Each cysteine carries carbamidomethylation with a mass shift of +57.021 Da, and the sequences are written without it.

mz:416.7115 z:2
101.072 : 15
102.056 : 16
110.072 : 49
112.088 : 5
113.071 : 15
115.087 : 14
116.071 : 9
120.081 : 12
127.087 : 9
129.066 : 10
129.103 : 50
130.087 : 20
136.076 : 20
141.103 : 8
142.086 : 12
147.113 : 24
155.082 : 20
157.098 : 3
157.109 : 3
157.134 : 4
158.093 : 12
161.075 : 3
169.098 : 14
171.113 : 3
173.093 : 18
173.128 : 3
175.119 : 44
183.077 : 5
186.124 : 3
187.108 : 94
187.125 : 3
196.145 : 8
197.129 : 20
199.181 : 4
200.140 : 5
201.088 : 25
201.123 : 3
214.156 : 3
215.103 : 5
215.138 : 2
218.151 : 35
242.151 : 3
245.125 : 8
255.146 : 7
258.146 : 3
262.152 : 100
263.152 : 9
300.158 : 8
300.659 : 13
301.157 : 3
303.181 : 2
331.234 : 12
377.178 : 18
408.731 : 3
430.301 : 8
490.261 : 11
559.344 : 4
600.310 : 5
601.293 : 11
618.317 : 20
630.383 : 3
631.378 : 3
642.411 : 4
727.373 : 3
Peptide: DVQIDSR (confidence 50%) or DVQLDSR (confidence 50%)
Observed mass: 831.408 Da
Fragment assignments under the best match:
101.072 : 15 [immonium Q]
102.056 : 16 [unassigned]
110.072 : 49 [unassigned]
112.088 : 5 [immonium R-NH3]
113.071 : 15 [unassigned]
115.087 : 14 [unassigned]
116.071 : 9 [unassigned]
120.081 : 12 [unassigned]
127.087 : 9 [unassigned]
129.066 : 10 [unassigned]
129.103 : 50 [unassigned]
130.087 : 20 [unassigned]
136.076 : 20 [unassigned]
141.103 : 8 [unassigned]
142.086 : 12 [unassigned]
147.113 : 24 [unassigned]
155.082 : 20 [unassigned]
157.098 : 3 [unassigned]
157.109 : 3 [y1-H2O]
157.134 : 4 [unassigned]
158.093 : 12 [y1-NH3]
161.075 : 3 [unassigned]
169.098 : 14 [unassigned]
171.113 : 3 [unassigned]
173.093 : 18 [unassigned]
173.128 : 3 [unassigned]
175.119 : 44 [y1]
183.077 : 5 [unassigned]
186.124 : 3 [unassigned]
187.108 : 94 [a2]
187.125 : 3 [unassigned]
196.145 : 8 [unassigned]
197.129 : 20 [unassigned]
199.181 : 4 [unassigned]
200.140 : 5 [unassigned]
201.088 : 25 [unassigned]
201.123 : 3 [unassigned]
214.156 : 3 [unassigned]
215.103 : 5 [b2]
215.138 : 2 [unassigned]
218.151 : 35 [unassigned]
242.151 : 3 [unassigned]
245.125 : 8 [y2-NH3]
255.146 : 7 [unassigned]
258.146 : 3 [unassigned]
262.152 : 100 [y2]
263.152 : 9 [unassigned]
300.158 : 8 [unassigned]
300.659 : 13 [y5-H2O 2+]
301.157 : 3 [unassigned]
303.181 : 2 [unassigned]
331.234 : 12 [unassigned]
377.178 : 18 [y3]
408.731 : 3 [unassigned]
430.301 : 8 [unassigned]
490.261 : 11 [y4]
559.344 : 4 [unassigned]
600.310 : 5 [y5-H2O]
601.293 : 11 [y5-NH3]
618.317 : 20 [y5]
630.383 : 3 [unassigned]
631.378 : 3 [unassigned]
642.411 : 4 [unassigned]
727.373 : 3 [unassigned]

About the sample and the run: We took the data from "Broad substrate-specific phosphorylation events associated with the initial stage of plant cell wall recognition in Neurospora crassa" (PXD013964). The biological source of the sample is Neurospora crassa. Experimental condition: strain: FGSC 2489; genotype: wild type; medium: Vogel's salts, pre-grown on 2% sucrose; treatment: cellobiose; dose: 0.5%; time: 2 minute. Peptides were generated by digestion with trypsin. Note that the instrument was Q Exactive.